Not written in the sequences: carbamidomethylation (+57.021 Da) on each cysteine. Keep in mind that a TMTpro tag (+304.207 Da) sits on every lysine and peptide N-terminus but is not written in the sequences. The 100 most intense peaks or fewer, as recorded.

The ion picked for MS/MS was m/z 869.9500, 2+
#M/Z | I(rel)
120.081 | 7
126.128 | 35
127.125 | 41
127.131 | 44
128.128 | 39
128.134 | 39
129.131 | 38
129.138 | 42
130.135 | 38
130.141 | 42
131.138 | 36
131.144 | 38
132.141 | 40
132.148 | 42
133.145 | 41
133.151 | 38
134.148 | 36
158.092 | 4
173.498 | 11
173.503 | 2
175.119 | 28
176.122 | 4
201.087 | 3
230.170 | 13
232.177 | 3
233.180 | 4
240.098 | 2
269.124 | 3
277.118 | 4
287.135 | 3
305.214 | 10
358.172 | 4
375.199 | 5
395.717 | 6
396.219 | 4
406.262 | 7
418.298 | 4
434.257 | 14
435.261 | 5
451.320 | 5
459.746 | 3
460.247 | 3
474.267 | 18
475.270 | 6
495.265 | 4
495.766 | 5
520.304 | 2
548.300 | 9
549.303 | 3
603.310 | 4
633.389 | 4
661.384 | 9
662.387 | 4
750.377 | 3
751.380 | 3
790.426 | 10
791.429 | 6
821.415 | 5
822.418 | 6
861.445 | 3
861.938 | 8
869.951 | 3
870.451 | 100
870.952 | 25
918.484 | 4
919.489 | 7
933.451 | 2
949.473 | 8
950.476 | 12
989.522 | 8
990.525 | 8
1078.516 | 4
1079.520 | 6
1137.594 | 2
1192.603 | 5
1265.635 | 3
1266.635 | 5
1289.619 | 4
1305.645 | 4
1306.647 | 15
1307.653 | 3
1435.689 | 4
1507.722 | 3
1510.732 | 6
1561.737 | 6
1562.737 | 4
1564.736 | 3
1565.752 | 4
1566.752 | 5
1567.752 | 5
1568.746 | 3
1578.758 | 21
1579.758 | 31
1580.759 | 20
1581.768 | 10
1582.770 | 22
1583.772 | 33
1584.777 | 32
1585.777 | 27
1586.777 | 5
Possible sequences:
  ENLEQAFEVAER, 99%
Elemental formula: C69[13C]7H120N18[15N]2O26; Intensity explained: 61%; Bonds covered: 10 of 11; Source protein: Microtubule-actin cross-linking factor 1 (Macf1, D3ZHV2); Residues: 253-264; Protein's organism: Rattus norvegicus; Precursor neutral mass: 1737.885 Da; Residues whose order the peaks leave open: A10-E11
Identified fragments:
| m/z | ion |
|---|---|
| 175.119 | y1 +R |
| 375.199 | y3 +AE |
| 474.267 | y4 +V |
| 603.310 | y5 +E |
| 750.377 | y6 +F |
| 821.415 | y7 +A |
| 949.473 | y8 +Q |
| 1078.516 | y9 +E |
| 1305.645 | y11 +NL |
| 434.257 | b1 +E |
| 548.300 | b2 +N |
| 661.384 | b3 +L |
| 790.426 | b4 +E |
| 918.484 | b5 +Q |
| 989.522 | b6 +A |
| 1265.635 | b8 +FE |
| 158.092 | y1-17 |
| 287.135 | y2-17 |
| 358.172 | y3-17 |
| 406.262 | a1 |
| 520.304 | a2 |
| 633.389 | a3 |
| 869.951 | prec^2 |
| 120.081 | imm. F |
| 305.214 | cleaved tag |
| 126.128 | reporter |
| 127.125 | reporter |
| 127.131 | reporter |
| 128.128 | reporter |
| 128.134 | reporter |
| 129.131 | reporter |
| 129.138 | reporter |
| 130.135 | reporter |
| 130.141 | reporter |
| 131.138 | reporter |
| 131.144 | reporter |
| 132.141 | reporter |
| 132.148 | reporter |
| 133.145 | reporter |
| 133.151 | reporter |
| 134.148 | reporter |
| 176.122 | y1 iso1 |
| 435.261 | b1 iso1 |
| 475.270 | y4 iso1 |
| 549.303 | b2 iso1 |
| 662.387 | b3 iso1 |
| 791.429 | b4 iso1 |
| 990.525 | b6 iso1 |

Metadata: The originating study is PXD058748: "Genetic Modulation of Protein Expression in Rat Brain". The sample material stems from Rattus norvegicus. Brain proteomes of two parental rat strains and 29 HXB/BXH recombinant inbred strains were profiled by TMT-based proteomics to map genetic regulation of protein expression. Runs are fractions of pooled TMT-labelled samples, so individual strains are mixed within each run. The sample: material: whole brain. Digested with trypsin. Fragmentation by HCD; spectra measured on Orbitrap Fusion.